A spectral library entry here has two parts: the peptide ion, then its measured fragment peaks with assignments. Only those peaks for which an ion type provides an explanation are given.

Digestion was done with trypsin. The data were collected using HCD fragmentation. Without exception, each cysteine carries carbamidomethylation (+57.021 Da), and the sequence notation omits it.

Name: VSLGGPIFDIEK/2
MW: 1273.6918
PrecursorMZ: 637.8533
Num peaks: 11
120.081 67 immonium F
159.113 14 a2
187.108 19 b2
282.181 13 b3-H2O
431.240 11 y7^2
651.335 23 y5
861.473 30 y7
918.493 28 y8
975.512 100 y9
1088.600 31 y10
1175.632 22 y11
Probability: 90%
Other candidates: VSLGGPIFDLEK (10%)